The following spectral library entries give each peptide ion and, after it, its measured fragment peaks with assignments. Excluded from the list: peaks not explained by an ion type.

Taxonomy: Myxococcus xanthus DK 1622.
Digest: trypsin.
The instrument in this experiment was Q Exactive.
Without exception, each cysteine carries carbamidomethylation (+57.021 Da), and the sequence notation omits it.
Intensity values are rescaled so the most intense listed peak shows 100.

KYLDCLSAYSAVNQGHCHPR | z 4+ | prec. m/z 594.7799
(175.119 31.7) y1
(272.172 90.0) y2
(292.165 6.3) b2
(304.130 28.2) int SAY-H2O
(322.139 12.9) int SAY
(389.149 16.5) int LDC
(405.251 11.3) b3
(409.234 28.4) y3
(431.711 6.2) b7-H2O^2
(437.192 5.7) int NQGH
(440.718 6.7) b7^2
(446.203 6.3) y7^2
(494.715 6.3) y8-NH3^2
(503.224 33.7) y8^2
(520.277 23.6) b4
(544.246 5.8) y9-NH3^2
(552.761 37.2) y9^2
(569.257 38.4) y4
(588.278 42.3) y10^2
(622.789 6.0) y11-H2O^2
(623.280 22.0) y11-NH3^2
(631.795 100.0) y11^2
(680.309 75.5) b5
(706.318 27.8) y5
(713.326 62.4) y12^2
(748.846 12.5) y13^2
(763.341 60.8) y6
(792.362 33.4) y14^2
(793.384 34.1) b6
(862.413 26.1) b7-H2O
(880.422 20.0) b7
(891.400 25.8) y7
(951.459 37.8) b8
(988.420 6.3) y8-NH3
(1005.454 57.7) y8
(1104.514 15.5) y9
Confidence: high

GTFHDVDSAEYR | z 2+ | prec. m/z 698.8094
(110.072 82.3) Imm-H
(112.088 2.6) Imm-R-NH3
(120.081 53.7) Imm-F
(136.076 39.7) Imm-Y
(158.093 3.2) y1-NH3
(159.076 4.3) b2
(175.119 31.5) y1
(253.093 25.7) int HD
(257.140 8.7) int FH-CO
(285.134 19.4) int FH
(288.131 3.7) b3-H2O
(321.155 4.8) y2-NH3
(338.182 48.7) y2
(400.163 9.1) int FHD
(415.209 17.5) a4
(425.196 2.8) b4-H2O
(443.206 14.8) b4
(467.227 8.9) y3
(538.258 3.3) y4
(540.223 3.8) b5-H2O
(546.241 59.9) y9^2
(558.230 22.1) b5
(619.775 13.2) y10^2
(625.293 37.9) y5
(657.299 9.6) b6
(740.320 37.4) y6
(772.326 4.4) b7
(839.391 40.0) y7
(954.417 100.0) y8
(1059.446 8.7) b10
(1091.477 22.0) y9
(1238.544 3.7) y10
Confidence: high

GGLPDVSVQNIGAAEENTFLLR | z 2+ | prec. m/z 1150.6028
(169.097 1.7) int VS-H2O
(175.119 14.1) y1
(185.092 4.0) int PD-CO
(187.107 1.8) int VS
(213.087 33.7) int PD
(228.134 8.4) b3
(242.150 1.4) int IGA
(243.109 1.9) int QN
(268.165 1.3) int GLP
(288.203 7.7) y2
(312.156 28.5) int PDV
(315.166 3.1) int SVQ
(326.171 1.6) int LPD
(342.174 1.4) int VQN
(356.193 3.4) int QNI
(383.190 4.6) int GLPD
(399.186 10.1) int PDVS
(401.288 8.1) y3
(414.234 4.6) int VSVQ
(422.205 7.1) b5-H2O
(429.208 2.0) int SVQN
(440.213 5.9) b5
(498.255 5.3) int PDVSV
(511.289 21.2) a6
(521.269 3.5) b6-H2O
(539.283 13.5) b6
(548.356 6.2) y4
(598.320 5.5) a7
(608.302 6.5) b7-H2O
(626.314 12.9) b7
(649.404 3.3) y5
(697.385 4.3) a8
(707.373 3.7) b8-H2O
(725.378 4.2) b8
(763.446 9.2) y6
(825.443 3.5) a9
(835.427 1.7) b9-H2O
(836.418 3.5) b9-NH3
(853.438 13.5) b9
(892.493 9.6) y7
(950.464 3.6) b10-NH3
(967.484 3.9) b10
(1021.531 12.4) y8
(1028.525 4.1) y19-NH3^2
(1037.029 7.8) y19^2
(1063.538 4.7) b11-NH3
(1080.565 4.0) b11
(1092.566 22.4) y9
(1163.601 16.7) y10
(1202.620 1.7) y11-H2O
(1203.603 1.7) y11-NH3
(1220.628 100.0) y11
(1333.714 22.6) y12
(1430.733 3.5) y13-NH3
(1447.755 33.5) y13
(1557.803 3.6) y14-H2O
(1558.783 15.8) y14-NH3
(1575.812 41.2) y14
(1674.885 17.1) y15
(1743.892 3.4) y16-H2O
(1761.918 42.4) y16
(1860.995 4.5) y17
(1975.996 1.3) y18
Confidence: high

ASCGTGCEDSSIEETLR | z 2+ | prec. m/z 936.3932
(133.044 34.2) Imm-C(cam)
(175.120 30.1) y1
(301.097 79.8) b3-H2O
(319.108 36.5) b3
(647.339 87.9) y5
(847.455 34.0) y7
(934.483 79.9) y8
(1049.518 41.5) y9
(1178.549 86.7) y10
(1338.584 26.1) y11
(1395.602 100.0) y12
(1553.668 68.1) y14
Confidence: high

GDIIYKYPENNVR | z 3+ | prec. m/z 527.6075
(136.076 26.6) Imm-Y
(145.061 5.6) a2
(158.093 1.2) y1-NH3
(173.056 10.1) b2
(175.119 8.9) y1
(199.180 14.6) int II-CO
(227.103 1.4) int PE
(227.175 4.6) int II
(249.160 13.2) int IY-CO
(258.145 5.7) a3
(264.171 1.3) int YK-CO
(268.130 1.0) b3-H2O
(274.187 2.1) y2
(277.155 4.4) int IY
(286.139 20.5) b3
(292.165 33.6) int YK
(341.147 1.0) int PEN
(364.688 14.8) y6^2
(371.230 1.2) a4
(388.230 2.3) y3
(399.224 1.4) b4
(405.249 2.4) int IYK
(446.219 5.6) y7^2
(455.230 16.7) int YKY
(485.247 1.4) y4-NH3
(501.754 1.4) y8-NH3^2
(502.273 14.3) y4
(510.267 12.4) y8^2
(518.261 3.5) int KYPE
(554.257 1.1) int PENNV
(568.312 10.2) int IYKY
(591.798 9.8) y9^2
(613.306 1.8) y5-H2O
(631.315 8.2) y5
(648.340 3.6) y10^2
(710.358 1.4) y6-H2O
(711.344 3.8) y6-NH3
(728.368 100.0) y6
(853.441 1.0) b7
(873.419 1.4) y7-H2O
(874.404 2.7) y7-NH3
(891.431 54.6) y7
(1019.525 11.9) y8
(1182.587 2.9) y9
Confidence: high